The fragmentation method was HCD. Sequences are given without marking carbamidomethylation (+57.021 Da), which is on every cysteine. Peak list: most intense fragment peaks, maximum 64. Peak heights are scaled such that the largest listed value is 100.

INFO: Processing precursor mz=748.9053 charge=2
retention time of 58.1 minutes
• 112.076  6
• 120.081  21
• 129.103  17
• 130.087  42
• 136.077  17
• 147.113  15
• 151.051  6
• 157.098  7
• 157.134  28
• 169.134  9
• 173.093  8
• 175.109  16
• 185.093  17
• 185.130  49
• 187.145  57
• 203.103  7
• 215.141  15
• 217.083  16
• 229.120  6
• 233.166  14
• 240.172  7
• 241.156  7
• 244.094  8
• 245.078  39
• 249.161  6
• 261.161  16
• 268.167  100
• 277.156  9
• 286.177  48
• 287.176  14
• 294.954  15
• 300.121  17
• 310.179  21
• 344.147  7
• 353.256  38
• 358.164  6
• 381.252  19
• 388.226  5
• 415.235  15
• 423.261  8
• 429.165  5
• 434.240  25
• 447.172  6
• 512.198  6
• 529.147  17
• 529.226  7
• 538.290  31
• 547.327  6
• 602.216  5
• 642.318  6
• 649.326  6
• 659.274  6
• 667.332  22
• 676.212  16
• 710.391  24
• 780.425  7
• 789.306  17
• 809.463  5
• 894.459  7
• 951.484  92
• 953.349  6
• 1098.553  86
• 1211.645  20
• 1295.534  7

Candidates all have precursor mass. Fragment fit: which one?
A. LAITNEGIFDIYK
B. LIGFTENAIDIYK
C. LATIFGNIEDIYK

(C)
b and y ions matched: 6 for A, 4 for B and 12 for C.

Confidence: high
Interpreted peaks: 120.081 [Imm-F]; 129.103 [y1-18]; 130.087 [y1-17]; 136.077 [Imm-Y]; 147.113 [y1]; 157.134 [a2]; 173.093 [internal AT]; 185.130 [b2]; 187.145 [internal TI-28]; 215.141 [internal TI]; 217.083 [internal ED-28]; 229.120 [internal DI]; 233.166 [internal IF-28]; 245.078 [internal ED]; 249.161 [internal IY-28]; 261.161 [internal IF]; 268.167 [b3-18]; 277.156 [internal IY]; 286.177 [b3]; 310.179 [y2]; 358.164 [internal IED]; 381.252 [b4-18]; 423.261 [y3]; 538.290 [y4]; 649.326 [y5-18]; 667.332 [y5]; 780.425 [y6]; 894.459 [y7]; 951.484 [y8]; 1098.553 [y9]; 1211.645 [y10]